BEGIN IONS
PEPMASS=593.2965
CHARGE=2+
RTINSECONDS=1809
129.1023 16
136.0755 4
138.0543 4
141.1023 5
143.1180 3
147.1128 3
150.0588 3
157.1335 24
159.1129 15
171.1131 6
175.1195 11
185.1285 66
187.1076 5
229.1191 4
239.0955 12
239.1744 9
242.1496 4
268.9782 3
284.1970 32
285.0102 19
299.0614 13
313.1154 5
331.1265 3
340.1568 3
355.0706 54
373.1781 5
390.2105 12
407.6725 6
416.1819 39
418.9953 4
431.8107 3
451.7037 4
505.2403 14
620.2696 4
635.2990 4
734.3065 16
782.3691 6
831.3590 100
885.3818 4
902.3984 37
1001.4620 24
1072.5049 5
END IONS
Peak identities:
831.3590 → y7
185.1285 → b2
416.1819 → y7 2+
902.3984 → y8
284.1970 → b3
1001.4620 → y9
157.1335 → a2
734.3065 → y6
505.2403 → y4
390.2105 → y3
175.1195 → y1
407.6725 → y7-NH3 2+
171.1131 → int AV
373.1781 → y3-NH3
1072.5049 → y10
313.1154 → int DTN-H2O
451.7037 → y8 2+
885.3818 → y8-NH3
620.2696 → y5
242.1496 → int AVA
331.1265 → int DTN
143.1180 → int AV-CO
Proposed sequence: IAVAPNDDTNR (99%)
Modified residues: none
Elemental formula: C48H80N16O19
Calculated monoisotopic mass: 1184.5786 Da
Protein: Eukaryotic translation initiation factor 3 subunit C (LOC101248584, A0A3Q7H1D7)
Position in protein: 196-206
Taxon: Solanum lycopersicum
Residues whose order the peaks leave open: T9-N10

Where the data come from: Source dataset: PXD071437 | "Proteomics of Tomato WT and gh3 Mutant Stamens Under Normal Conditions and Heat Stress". The sample under study is from Solanum lycopersicum. Sample conditions: strain: Micro-Tom; material: stamens from 10 mm floral buds. Digestion protease: trypsin. The measurements were made on Q Exactive.